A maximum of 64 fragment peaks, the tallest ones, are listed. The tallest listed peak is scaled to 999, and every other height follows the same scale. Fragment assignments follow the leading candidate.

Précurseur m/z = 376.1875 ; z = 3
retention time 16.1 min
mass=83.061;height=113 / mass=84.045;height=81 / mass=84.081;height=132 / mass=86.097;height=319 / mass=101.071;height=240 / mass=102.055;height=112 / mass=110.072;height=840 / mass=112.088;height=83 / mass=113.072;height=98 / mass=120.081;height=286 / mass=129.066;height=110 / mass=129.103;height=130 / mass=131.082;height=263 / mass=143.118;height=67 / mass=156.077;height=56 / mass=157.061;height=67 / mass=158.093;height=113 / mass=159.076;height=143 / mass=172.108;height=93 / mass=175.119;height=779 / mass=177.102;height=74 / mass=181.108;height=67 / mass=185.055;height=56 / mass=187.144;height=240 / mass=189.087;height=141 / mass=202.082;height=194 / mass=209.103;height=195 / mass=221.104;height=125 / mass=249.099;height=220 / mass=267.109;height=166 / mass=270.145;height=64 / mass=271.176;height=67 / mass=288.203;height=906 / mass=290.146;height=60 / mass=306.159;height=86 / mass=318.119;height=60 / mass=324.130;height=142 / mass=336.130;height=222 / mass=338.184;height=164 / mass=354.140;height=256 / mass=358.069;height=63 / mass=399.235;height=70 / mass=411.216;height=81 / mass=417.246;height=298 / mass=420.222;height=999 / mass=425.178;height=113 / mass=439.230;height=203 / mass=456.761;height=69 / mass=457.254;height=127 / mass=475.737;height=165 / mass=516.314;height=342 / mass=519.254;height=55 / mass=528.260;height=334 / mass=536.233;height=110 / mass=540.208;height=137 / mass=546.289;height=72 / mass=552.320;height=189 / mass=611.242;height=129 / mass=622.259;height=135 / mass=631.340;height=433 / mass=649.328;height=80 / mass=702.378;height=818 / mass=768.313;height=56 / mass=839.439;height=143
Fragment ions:
y1 +R 175.119
y2 +I 288.203
y3 +E 417.246
y4 +V 516.314
y5 +D 631.340
y6 +A 702.378
y7 +H 839.439
y7++ 420.222
y9++ +SE 528.260
b2 +AS 159.076
b4 +EH 425.178
b6 +AD 611.242
y1-NH3 158.093
y2-NH3 271.176
y3-H2O 399.235
y7-H2O++ 411.216
y8-H2O++ 475.737
y9-H2O++ 519.254
a2 131.082
int HA-CO 181.108
int HA 209.103
int EH-H2O 249.099
int EH 267.109
int HAD 324.130
int SEH-H2O 336.130
int SEH 354.140
Imm-E-H2O 84.045
Imm-L/I 86.097
Imm-E 102.055
Imm-H 110.072
Imm-R-NH3 112.088
Proposed sequence: ASEHADVEIR (firm, 99%)
Monoisotopic mass: 1125.5415 Da
Explained intensity: 70%
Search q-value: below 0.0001
Protein: Flavin-dependent thymidylate synthase (thyX, Q0RDU1)
Residues: 207-216
Measured neutral mass: 1125.541 Da
Residues the ladder does not order: none

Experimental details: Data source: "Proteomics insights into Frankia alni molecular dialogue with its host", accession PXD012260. Sample organism: Frankia alni ACN14a. Recorded for this sample: strain: ACN14a. Proteins were digested with trypsin. The mass spectrometer used for acquisition was Q Exactive.